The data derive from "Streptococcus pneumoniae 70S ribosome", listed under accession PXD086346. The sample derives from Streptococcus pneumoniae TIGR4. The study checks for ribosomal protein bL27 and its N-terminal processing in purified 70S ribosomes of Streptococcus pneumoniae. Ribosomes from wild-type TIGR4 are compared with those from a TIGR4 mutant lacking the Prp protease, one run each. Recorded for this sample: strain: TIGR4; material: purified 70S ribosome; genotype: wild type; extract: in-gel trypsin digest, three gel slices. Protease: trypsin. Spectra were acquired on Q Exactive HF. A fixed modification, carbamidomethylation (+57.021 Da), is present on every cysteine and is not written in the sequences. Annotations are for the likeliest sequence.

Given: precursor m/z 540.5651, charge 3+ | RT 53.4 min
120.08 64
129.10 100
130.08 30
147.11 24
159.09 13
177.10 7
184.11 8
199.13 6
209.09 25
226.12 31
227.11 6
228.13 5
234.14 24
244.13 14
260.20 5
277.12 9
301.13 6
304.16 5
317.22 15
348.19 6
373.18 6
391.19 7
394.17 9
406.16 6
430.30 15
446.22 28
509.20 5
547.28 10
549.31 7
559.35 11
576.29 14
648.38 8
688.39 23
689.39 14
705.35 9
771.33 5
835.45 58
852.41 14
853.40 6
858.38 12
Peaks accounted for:
y1+ +K: 147.11
y2+ +S: 234.14
y3+ +C: 394.17
y4+ +D: 509.20
y6+ +YV: 771.33
y7+ +S: 858.38
y1-H2O+: 129.10
y1-NH3+: 130.08
immonium F: 120.08
Putative peptide: AGFADYHSYVDCSK (90%)
Modifications: only the fixed ones | Chemical formula: C71H98N18O24S | Calculated mass: 1618.6722 Da | Bonds covered: 6 of 13 | From protein: Probable cation-transporting ATPase exp7 (exp7, P35597) | Stretches of unproven order: A1-H7, Y9-V10
Another precursor seems to contribute: DKFEELGLK, charge 2, m/z 539.79; its peaks: b2+ 244.13, y2+ 260.20, y3+ 317.22, y4+ 430.30, y5+ 559.35, y6+ 688.39, y7+ 835.45